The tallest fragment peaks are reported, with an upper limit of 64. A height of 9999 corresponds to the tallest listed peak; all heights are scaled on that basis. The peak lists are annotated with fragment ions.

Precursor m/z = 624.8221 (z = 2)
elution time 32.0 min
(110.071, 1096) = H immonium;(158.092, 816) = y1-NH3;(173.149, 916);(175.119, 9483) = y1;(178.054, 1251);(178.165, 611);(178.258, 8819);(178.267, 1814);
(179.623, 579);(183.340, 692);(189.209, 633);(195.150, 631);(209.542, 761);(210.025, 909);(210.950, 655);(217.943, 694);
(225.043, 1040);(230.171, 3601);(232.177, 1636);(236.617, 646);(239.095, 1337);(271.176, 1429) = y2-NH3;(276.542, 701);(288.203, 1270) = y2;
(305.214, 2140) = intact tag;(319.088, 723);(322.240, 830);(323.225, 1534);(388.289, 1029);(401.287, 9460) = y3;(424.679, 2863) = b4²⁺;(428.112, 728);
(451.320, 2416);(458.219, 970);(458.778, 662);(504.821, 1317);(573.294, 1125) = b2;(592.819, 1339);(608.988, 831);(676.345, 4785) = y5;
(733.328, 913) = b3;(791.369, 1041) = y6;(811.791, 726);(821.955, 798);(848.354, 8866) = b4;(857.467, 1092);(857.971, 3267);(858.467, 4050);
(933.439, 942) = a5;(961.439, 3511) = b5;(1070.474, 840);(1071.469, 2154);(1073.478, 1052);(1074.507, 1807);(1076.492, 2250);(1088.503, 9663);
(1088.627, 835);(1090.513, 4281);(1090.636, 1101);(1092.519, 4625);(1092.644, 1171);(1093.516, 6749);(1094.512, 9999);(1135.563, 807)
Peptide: [TMTpro]-H[Oxidation]DC[Carbamidomethyl]DLLR, probability 90%
Mods: a TMTpro tag on the N-terminus, oxidation on H1 and carbamidomethylation on C3 | Calculated mass: 1247.6253 Da | Residues the ladder does not order: none

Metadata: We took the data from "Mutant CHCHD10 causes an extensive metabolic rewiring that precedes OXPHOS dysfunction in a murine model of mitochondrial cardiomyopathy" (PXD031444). Origin (species): Mus musculus. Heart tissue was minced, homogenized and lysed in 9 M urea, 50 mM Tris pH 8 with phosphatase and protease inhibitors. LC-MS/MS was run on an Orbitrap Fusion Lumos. Sample details: material: heart. Peptides were produced with trypsin as the protease. MS/MS on Orbitrap Fusion Lumos, fragmentation by HCD.